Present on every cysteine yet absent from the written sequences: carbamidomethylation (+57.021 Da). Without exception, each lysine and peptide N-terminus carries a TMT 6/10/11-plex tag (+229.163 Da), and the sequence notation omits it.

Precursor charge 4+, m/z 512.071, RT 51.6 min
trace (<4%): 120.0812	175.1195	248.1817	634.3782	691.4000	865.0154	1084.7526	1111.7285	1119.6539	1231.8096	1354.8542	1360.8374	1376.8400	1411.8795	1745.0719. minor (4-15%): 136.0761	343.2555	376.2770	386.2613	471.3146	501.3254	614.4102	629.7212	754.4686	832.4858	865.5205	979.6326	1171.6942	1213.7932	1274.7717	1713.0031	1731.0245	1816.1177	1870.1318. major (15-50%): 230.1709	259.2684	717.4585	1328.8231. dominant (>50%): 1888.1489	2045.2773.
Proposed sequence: ALSLIKEN[Deamidated]GQKR (confidence 99%)
Modifications: deamidation on N8; Share of listed intensity explained: 48%; Source protein: Cyclic di-AMP receptor A (darA, P37538); Location: 56-67; Measured neutral mass: 2044.255 Da; Order not fixed by the main ion series: L2-S3, I5-K6, G9-K11
Fragment matches: y1 (175.1195) | cleaved tag (230.1709) | b3 (501.3254) | b4 (614.4102) | y4 (717.4585) | y5 (832.4858) | b6 (1084.7526) | b7 (1213.7932) | b8 (1328.8231) | y11 (1745.0719) | p (2045.2773)

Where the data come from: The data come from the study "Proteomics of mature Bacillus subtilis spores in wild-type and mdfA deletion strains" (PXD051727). The sample analysed here came from Bacillus subtilis PY79. Experimental condition: strain: PY79; material: mature spores; extract: high pH reversed-phase peptide fraction; fraction: 7. The protease used was trypsin. Mass spectrometer: Orbitrap Fusion.